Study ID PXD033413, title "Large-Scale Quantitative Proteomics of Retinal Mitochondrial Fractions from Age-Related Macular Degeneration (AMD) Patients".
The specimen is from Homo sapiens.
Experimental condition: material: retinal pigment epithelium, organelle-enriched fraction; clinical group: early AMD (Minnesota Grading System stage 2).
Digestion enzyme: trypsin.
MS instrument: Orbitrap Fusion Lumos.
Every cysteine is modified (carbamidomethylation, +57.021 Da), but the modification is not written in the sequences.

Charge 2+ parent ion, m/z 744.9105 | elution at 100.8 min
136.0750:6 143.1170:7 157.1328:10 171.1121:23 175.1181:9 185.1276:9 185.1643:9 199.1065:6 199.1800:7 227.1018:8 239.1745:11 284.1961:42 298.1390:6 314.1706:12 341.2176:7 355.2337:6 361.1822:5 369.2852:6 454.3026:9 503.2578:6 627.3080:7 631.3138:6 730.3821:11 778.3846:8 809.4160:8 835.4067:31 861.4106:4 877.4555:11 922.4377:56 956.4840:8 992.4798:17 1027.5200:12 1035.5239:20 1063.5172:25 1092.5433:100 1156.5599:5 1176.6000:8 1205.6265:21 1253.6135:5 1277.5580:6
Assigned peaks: 143.1170 (a2) | 157.1328 (AL-CO internal) | 171.1121 (b2) | 175.1181 (y1) | 185.1276 (AL internal) | 284.1961 (b3) | 355.2337 (ALIG internal) | 361.1822 (y3) | 454.3026 (b5) | 503.2578 (y5) | 631.3138 (y6) | 778.3846 (y7) | 835.4067 (y8) | 922.4377 (y9) | 1035.5239 (y10) | 1092.5433 (y11) | 1205.6265 (y12)
Best candidate: VALIGLSGFQAAGER
Estimated probability: 99%
Runners-up: n/a
Mods: none | Molecular formula: C66H109N19O20 | Calculated monoisotopic mass: 1487.8096 Da | Precursor error: -2.1 ppm | Intensity explained: 64% | Cleavages seen: 11 of 14 | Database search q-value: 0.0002 | Source protein: Solute carrier family 23 member 2 (SLC23A2, Q9UGH3) | Protein's organism: Homo sapiens | Observed mass: 1487.806 Da | Specificity: one end was not made by the enzyme | Residues the ladder does not order: V1-A2, G13-E14